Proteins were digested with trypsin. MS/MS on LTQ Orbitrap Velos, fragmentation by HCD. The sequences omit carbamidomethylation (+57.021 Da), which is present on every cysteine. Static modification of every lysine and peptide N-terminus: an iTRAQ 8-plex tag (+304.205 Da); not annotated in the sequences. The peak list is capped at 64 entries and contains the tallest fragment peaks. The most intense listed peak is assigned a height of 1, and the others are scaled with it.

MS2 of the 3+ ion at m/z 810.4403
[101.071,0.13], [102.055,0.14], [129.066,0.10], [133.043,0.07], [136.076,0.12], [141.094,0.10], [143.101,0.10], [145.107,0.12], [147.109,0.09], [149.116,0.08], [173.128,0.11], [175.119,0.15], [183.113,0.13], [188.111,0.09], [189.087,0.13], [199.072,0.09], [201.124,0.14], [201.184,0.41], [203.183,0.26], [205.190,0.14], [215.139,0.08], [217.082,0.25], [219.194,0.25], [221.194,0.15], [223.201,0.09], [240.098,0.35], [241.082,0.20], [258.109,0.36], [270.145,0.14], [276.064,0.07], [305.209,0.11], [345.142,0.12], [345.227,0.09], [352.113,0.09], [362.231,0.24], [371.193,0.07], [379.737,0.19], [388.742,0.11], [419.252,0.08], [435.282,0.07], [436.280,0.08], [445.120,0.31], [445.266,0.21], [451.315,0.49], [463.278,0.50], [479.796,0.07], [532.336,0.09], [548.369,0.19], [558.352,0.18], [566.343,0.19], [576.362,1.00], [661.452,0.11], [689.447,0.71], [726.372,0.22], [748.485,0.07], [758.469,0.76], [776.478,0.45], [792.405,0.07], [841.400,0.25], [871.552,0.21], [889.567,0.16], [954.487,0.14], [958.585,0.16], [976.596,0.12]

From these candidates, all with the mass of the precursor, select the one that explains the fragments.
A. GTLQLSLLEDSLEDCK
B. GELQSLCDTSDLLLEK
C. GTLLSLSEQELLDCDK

Answer: C, GTLLSLSEQELLDCDK. Matched b and y ion counts: 5 for A, 2 for B and 12 for C.

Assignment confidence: very high, 99%
Peaks accounted for:
| m/z | ion |
|---|---|
| 101.07 | imm Q |
| 102.06 | imm E |
| 133.04 | imm C(cam) |
| 173.13 | int. LS-CO |
| 183.11 | int. LS-H2O |
| 189.09 | int. SE-CO |
| 199.07 | int. SE-H2O |
| 201.12 | int. LS |
| 215.14 | int. TL |
| 217.08 | int. SE |
| 240.10 | int. EQ-H2O |
| 258.11 | int. EQ |
| 276.06 | int. DC |
| 305.21 | intact tag |
| 345.14 | int. SEQ |
| 362.23 | b1 |
| 371.19 | int. QEL |
| 435.28 | a2 |
| 445.27 | b2-H2O |
| 451.32 | y1 |
| 463.28 | b2 |
| 548.37 | a3 |
| 558.35 | b3-H2O |
| 566.34 | y2 |
| 576.36 | b3 |
| 661.45 | a4 |
| 689.45 | b4 |
| 726.37 | y3 |
| 748.49 | a5 |
| 758.47 | b5-H2O |
| 776.48 | b5 |
| 841.40 | y4 |
| 871.55 | b6-H2O |
| 889.57 | b6 |
| 954.49 | y5 |
| 958.59 | b7-H2O |
| 976.60 | b7 |